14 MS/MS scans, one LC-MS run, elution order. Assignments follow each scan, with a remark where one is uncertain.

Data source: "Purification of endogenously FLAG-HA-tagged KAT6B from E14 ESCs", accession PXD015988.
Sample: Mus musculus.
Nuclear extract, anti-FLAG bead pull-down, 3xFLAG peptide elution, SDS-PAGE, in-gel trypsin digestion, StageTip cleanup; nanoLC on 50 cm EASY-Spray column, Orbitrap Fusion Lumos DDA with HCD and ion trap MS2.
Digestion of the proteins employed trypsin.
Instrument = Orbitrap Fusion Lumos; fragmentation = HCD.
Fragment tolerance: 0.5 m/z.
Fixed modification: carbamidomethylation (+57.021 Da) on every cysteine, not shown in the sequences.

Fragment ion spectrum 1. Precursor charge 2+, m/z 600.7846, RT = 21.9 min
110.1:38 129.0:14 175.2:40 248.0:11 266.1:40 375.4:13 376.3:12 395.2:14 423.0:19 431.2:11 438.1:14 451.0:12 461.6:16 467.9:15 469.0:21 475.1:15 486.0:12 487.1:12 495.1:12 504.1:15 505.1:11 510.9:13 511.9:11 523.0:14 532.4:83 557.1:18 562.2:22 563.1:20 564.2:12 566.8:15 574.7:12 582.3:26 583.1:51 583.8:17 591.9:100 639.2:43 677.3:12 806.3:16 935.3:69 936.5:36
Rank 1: HKEEDKGSDR - 99%
Modifications: none
Bond coverage: 6 of 9
Order not shown by the fragments: K6-D9
Fragment annotation: [(175.2, "y1"), (248.0, "b2-H2O"), (266.1, "b2"), (395.2, "b3"), (532.4, "y9^2"), (562.2, "y5"), (591.9, "parent-H2O^2"), (639.2, "b5"), (677.3, "y6"), (806.3, "y7"), (935.3, "y8"), (936.5, "y8+i")]

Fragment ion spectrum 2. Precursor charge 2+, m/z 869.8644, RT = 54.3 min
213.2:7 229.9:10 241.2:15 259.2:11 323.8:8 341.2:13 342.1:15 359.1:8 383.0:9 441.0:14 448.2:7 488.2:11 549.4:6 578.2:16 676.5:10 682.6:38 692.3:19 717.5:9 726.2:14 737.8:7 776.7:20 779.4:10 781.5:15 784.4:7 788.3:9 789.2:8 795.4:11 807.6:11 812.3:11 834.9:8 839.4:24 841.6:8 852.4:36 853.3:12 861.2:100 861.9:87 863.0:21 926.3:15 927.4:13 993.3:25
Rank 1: QTEEEEGEDNHFFK - 99%
Modifications: none
Bond coverage: 7 of 13
Order not shown by the fragments: Q1-T2, G7-D9, F12-K14
Fragment annotation: [(213.2, "b2-NH3"), (229.9, "b2"), (341.2, "b3-H2O"), (342.1, "b3-NH3"), (359.1, "b3"), (441.0, "y3"), (488.2, "b4"), (578.2, "y4"), (692.3, "y5"), (861.2, "parent-H2O^2"), (993.3, "y8")]

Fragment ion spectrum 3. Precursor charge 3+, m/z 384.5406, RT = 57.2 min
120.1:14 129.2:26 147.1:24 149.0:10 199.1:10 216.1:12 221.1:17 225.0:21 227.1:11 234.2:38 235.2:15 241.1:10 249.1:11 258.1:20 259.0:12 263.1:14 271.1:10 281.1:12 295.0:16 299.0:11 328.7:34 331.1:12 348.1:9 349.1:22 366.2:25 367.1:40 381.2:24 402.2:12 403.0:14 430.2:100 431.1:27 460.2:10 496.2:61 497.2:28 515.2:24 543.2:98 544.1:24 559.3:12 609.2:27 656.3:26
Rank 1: SRGEIIDFSK - 99%
Modifications: none
Bond coverage: 6 of 9
Order not shown by the fragments: S1-E4
Fragment annotation: [(120.1, "immonium F"), (147.1, "y1"), (227.1, "b2-NH3"), (234.2, "y2"), (328.7, "b6^2"), (381.2, "y3"), (402.2, "a4"), (430.2, "b4"), (431.1, "b4+i"), (460.2, "b8^2"), (496.2, "y4"), (543.2, "b5"), (544.1, "b5+i"), (609.2, "y5"), (656.3, "b6")]

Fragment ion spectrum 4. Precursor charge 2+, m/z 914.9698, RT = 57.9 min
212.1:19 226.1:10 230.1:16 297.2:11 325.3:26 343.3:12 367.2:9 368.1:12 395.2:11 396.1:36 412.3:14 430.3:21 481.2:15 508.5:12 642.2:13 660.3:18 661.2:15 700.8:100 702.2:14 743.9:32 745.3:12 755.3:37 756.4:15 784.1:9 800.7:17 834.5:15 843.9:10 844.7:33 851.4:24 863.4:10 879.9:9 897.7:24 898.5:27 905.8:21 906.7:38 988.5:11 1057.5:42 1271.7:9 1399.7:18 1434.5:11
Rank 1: AASLSPAAATHQSQIYGR - 99%
Modifications: none
Bond coverage: 8 of 17
Order not shown by the fragments: P6-T10, Q12-I15, Y16-R18
Fragment annotation: [(212.1, "b3-H2O"), (230.1, "b3"), (325.3, "b4-H2O"), (343.3, "b4"), (395.2, "y3"), (412.3, "b5-H2O"), (430.3, "b5"), (700.8, "y13^2"), (743.9, "y14^2"), (800.7, "y15^2"), (843.9, "y16^2"), (851.4, "y7"), (879.9, "y17^2"), (905.8, "parent-H2O^2"), (988.5, "y8"), (1399.7, "y13"), (1434.5, "b15")]

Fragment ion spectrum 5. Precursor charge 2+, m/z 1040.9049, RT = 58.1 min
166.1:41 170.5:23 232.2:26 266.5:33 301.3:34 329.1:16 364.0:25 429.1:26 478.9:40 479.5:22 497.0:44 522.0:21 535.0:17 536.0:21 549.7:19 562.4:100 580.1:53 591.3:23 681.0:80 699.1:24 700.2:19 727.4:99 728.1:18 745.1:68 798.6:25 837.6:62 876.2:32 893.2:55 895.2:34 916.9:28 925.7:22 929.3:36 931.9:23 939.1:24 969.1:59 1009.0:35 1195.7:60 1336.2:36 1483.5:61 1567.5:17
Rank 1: EHDDTFPDCAETQEACR - 90%
Modifications: only the fixed ones
Bond coverage: 6 of 16
Order not shown by the fragments: E1-D4, P7-D8, C9-A10, E11-Q13, E14-R17
Fragment annotation: [(364.0, "b3-H2O"), (479.5, "b8^2"), (497.0, "b4"), (535.0, "y4"), (580.1, "b5-H2O"), (745.1, "b6"), (893.2, "y7"), (939.1, "b8-H2O"), (1483.5, "y12"), (1567.5, "y13-NH3")]

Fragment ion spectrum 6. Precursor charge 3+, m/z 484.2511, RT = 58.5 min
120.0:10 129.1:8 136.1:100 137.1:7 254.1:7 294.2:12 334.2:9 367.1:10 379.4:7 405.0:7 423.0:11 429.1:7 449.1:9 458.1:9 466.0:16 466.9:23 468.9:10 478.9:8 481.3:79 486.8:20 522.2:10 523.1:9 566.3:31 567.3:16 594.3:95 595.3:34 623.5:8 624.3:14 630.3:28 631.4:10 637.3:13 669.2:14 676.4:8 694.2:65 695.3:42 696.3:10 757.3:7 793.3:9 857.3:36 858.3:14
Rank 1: RPLNIYGDVEM(ox)K - 99%
Modifications: oxidation on M11
Bond coverage: 9 of 11
Order not shown by the fragments: R1-P2, M11-K12
Fragment annotation: [(136.1, "immonium Y"), (254.1, "b2"), (294.2, "y2"), (367.1, "b3"), (379.4, "b6^2"), (405.0, "y3-H2O"), (423.0, "y3"), (429.1, "y7^2"), (481.3, "b4"), (522.2, "y4"), (566.3, "a5"), (594.3, "b5"), (595.3, "b5+i"), (637.3, "y5"), (694.2, "y6"), (757.3, "b6"), (857.3, "y7"), (858.3, "y7+i")]

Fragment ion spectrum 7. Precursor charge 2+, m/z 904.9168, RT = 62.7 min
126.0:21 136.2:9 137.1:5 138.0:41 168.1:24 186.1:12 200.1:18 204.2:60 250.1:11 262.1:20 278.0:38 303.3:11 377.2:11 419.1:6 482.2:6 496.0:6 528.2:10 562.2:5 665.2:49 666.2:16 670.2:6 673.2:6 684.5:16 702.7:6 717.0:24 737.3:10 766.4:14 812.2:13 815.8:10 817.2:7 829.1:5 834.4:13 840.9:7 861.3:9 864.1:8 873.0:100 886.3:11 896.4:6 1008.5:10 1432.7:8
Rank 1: YNVSCIM(ox)IM(ox)PQHQR - 99%
Modifications: oxidation on M7 and oxidation on M9
Bond coverage: 7 of 13
Order not shown by the fragments: Y1-N2, C5-I6, M7-I8, P10-H12, Q13-R14
Fragment annotation: [(250.1, "a2"), (278.0, "b2"), (303.3, "y2"), (377.2, "b3"), (665.2, "y5"), (666.2, "y5+i"), (673.2, "y10^2"), (717.0, "y11^2"), (737.3, "b6"), (766.4, "y12^2"), (812.2, "y6"), (1432.7, "y11")]

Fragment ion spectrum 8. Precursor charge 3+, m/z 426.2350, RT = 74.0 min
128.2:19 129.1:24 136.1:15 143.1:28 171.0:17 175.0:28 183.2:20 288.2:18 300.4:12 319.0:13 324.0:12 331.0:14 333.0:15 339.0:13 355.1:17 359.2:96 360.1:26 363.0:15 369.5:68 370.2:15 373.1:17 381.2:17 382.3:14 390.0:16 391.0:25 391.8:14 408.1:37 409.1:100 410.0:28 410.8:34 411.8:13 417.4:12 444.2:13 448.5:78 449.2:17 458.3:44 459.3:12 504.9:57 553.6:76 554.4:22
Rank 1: LASSDTFPVIAR - 85%
Modifications: none
Bond coverage: 3 of 11
Order not shown by the fragments: L1-T6, F7-P8, V9-A11
Fragment annotation: [(175.0, "y1"), (288.2, "b6^2"), (359.2, "y3 or b4"), (458.3, "y4"), (459.3, "y4+i")]

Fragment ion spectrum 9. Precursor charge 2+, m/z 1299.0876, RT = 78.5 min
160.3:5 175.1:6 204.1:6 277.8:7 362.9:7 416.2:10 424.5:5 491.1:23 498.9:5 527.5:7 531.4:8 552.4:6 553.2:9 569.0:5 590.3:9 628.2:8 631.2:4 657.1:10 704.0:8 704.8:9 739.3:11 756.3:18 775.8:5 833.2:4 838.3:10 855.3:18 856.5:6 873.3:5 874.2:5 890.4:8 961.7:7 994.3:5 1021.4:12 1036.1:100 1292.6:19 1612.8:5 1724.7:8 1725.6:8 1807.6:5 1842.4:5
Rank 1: NTAEDGSVVLDSCEVSTENVQSTR - 90%
Modifications: only the fixed ones
Bond coverage: 9 of 23
Order not shown by the fragments: N1-E4, D5-V9, L10-V15, S16-T17, S22-T23
Fragment annotation: [(175.1, "y1"), (362.9, "y3"), (416.2, "b4"), (491.1, "y4"), (590.3, "y5"), (657.1, "b7-H2O"), (704.0, "y6"), (756.3, "b8-H2O"), (833.2, "y7"), (855.3, "b9-H2O"), (873.3, "b9"), (1021.4, "y9"), (1724.7, "y15"), (1725.6, "y15+i")]

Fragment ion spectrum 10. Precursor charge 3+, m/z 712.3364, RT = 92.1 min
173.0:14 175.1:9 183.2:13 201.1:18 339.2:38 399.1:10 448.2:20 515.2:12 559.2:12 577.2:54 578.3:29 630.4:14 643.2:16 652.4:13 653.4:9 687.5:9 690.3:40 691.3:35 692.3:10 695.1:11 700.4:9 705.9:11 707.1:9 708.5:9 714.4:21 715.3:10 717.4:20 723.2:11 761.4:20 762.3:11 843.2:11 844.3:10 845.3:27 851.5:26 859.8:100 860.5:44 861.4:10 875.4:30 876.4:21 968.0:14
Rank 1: EATDPRPYEAENAIESWR selected as M+1 - 90%
Modifications: none
Bond coverage: 8 of 17
Order not shown by the fragments: E1-A2, T3-D4, P5-E11, S16-W17
Fragment annotation: [(173.0, "a2"), (175.1, "y1"), (201.1, "b2"), (399.1, "b4-H2O"), (448.2, "y3"), (559.2, "y4-H2O"), (577.2, "y4"), (630.4, "b11^2"), (687.5, "b12^2"), (690.3, "y5"), (761.4, "y6"), (762.3, "y6+i"), (859.8, "y14^2"), (875.4, "y7"), (876.4, "y7+i")]

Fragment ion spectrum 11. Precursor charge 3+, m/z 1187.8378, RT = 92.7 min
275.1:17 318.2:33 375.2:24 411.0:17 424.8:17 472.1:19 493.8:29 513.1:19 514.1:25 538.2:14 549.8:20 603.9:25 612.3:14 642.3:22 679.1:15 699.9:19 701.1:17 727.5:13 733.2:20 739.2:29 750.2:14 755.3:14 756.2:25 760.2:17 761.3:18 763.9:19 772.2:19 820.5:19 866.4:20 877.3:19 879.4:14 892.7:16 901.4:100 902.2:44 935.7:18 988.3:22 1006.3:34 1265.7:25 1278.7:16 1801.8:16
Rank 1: CSETGGSVVELPTVSQEPSGPSDSETDCMYGNGK - 60%
Fragment annotation: [(318.2, "y3"), (375.2, "y4"), (538.2, "y5"), (679.1, "b7"), (750.2, "a8"), (760.2, "b8-H2O"), (877.3, "b9"), (901.4, "y17^2"), (988.3, "b10-H2O"), (1006.3, "b10"), (1278.7, "y24^2"), (1801.8, "y17")]

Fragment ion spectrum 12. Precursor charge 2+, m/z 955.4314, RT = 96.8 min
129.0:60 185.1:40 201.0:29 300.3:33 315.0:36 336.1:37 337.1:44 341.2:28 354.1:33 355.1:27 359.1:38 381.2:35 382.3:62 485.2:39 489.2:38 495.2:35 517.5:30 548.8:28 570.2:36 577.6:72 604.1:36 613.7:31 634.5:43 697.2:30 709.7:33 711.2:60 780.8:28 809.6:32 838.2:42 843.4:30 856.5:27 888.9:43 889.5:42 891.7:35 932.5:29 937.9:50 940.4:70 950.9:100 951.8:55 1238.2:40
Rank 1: WICHCFMAVKDTGER - 60%
Fragment annotation: [(300.3, "b2")]

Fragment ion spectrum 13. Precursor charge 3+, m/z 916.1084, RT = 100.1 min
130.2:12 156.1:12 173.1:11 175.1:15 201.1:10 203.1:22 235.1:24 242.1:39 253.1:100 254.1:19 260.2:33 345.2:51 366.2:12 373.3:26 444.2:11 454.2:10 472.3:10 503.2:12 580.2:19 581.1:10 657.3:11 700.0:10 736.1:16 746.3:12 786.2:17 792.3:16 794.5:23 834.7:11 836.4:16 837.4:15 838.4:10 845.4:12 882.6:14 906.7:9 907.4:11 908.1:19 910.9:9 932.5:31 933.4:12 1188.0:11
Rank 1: no reliable match

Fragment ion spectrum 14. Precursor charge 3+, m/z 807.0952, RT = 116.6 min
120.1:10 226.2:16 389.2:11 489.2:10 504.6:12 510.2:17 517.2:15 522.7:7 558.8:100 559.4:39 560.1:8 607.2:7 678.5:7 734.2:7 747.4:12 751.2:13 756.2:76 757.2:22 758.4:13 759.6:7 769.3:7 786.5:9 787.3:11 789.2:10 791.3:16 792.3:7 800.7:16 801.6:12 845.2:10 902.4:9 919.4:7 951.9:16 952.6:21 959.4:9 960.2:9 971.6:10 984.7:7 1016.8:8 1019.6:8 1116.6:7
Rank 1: GAPQYPSAFPSSLPPVSLLPHEK - 90%
Modifications: none
Bond coverage: 6 of 22
Order not shown by the fragments: G1-P3, Q4-Y5, P6-F9, P10-L13, P15-L19, P20-K23
Fragment annotation: [(120.1, "immonium F"), (226.2, "b3"), (489.2, "a5"), (510.2, "y4"), (517.2, "b5"), (558.8, "y10^2"), (751.2, "y14^2"), (902.4, "b9-NH3"), (919.4, "b9"), (951.9, "y18^2"), (1019.6, "y9"), (1116.6, "y10")]